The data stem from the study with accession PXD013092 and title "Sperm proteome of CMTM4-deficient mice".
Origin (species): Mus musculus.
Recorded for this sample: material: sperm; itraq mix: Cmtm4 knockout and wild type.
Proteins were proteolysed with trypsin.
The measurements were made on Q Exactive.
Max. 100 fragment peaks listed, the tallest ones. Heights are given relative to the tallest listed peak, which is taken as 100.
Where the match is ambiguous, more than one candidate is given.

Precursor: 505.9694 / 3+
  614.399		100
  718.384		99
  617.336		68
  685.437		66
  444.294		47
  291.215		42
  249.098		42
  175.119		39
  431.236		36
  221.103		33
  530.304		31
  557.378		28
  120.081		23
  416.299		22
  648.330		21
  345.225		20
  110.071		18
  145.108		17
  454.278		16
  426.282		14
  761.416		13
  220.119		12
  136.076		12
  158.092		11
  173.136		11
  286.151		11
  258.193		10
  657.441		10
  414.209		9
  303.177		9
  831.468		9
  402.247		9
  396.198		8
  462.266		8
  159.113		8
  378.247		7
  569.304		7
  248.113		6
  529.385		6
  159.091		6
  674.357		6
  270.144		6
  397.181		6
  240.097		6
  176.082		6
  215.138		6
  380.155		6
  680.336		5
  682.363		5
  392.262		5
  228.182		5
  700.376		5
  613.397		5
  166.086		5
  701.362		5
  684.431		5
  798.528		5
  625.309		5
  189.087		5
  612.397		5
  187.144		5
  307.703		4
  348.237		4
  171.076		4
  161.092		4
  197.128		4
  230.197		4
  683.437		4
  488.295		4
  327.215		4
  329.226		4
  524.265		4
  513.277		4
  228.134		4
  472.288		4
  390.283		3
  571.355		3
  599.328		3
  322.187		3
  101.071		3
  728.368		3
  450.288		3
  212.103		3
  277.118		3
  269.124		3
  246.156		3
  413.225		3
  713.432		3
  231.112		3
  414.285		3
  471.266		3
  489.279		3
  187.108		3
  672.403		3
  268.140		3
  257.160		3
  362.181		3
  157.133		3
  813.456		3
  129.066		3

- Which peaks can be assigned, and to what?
  101.071 → immonium Q
129.066 → internal GA
145.108 → whole tag
158.092 → y1-NH3
159.113 → internal SV-CO
161.092 → internal TS-CO
171.076 → internal TS-H2O
175.119 → y1
187.108 → internal SV
187.144 → internal IT-CO
189.087 → internal TS
197.128 → internal IT-H2O
215.138 → internal IT
228.134 → internal VQ
230.197 → a1
258.193 → b1
286.151 → y2-NH3
303.177 → y2
327.215 → b2-H2O
345.225 → b2
413.225 → y3-H2O
414.209 → y3-NH3
416.299 → a3
426.282 → b3-H2O
431.236 → y3
444.294 → b3
471.266 → y9-H2O++
513.277 → y4-NH3
529.385 → a4
530.304 → y4
557.378 → b4
599.328 → y5-H2O
614.399 → b5
617.336 → y5
657.441 → a6
685.437 → b6
700.376 → y6-H2O
701.362 → y6-NH3
718.384 → y6
798.528 → b7
813.456 → y7-H2O
831.468 → y7

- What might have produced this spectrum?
  (+144.10)-LSVLGAITSVQQR
Confidence: 0.99

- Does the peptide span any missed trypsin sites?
  None present.